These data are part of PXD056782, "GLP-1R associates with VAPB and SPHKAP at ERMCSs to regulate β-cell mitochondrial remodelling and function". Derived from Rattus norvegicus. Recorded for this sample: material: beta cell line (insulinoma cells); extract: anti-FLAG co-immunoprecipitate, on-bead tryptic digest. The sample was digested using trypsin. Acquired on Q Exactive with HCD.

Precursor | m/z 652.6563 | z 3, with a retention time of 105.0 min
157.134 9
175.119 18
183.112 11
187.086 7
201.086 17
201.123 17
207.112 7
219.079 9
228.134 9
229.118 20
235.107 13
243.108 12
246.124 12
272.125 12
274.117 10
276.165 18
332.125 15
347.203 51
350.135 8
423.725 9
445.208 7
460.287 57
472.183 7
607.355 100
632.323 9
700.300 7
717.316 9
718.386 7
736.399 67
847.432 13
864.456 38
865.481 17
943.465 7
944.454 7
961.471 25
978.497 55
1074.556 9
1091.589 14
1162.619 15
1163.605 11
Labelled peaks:
- 175.119: y1
- 201.086: internal-AE
- 201.123: a2
- 207.112: internal-FS-28
- 219.079: internal-SM
- 228.134: internal-LN
- 229.118: b2
- 235.107: internal-FS
- 243.108: internal-NQ
- 272.125: internal-AEA
- 276.165: y2
- 332.125: internal-MAE
- 347.203: y3
- 350.135: internal-DFS
- 423.725: y7-18^2
- 445.208: b4-18
- 460.287: y4
- 607.355: y5
- 718.386: y6-18
- 736.399: y6
- 847.432: y7-17
- 864.456: y7
- 961.471: y8-17
- 978.497: y8
- 1074.556: y9-17
- 1091.589: y9
- 1162.619: y10
Plausible peptides:
* LDFSMAEALNQEFLATR, confident
Mods: none | Calculated mass: 1954.9459 Da | Mass error: +0.6 ppm | Explained intensity: 84% | Backbone bonds with an ion: 11 of 16 | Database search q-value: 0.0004 | Observed mass: 1954.947 Da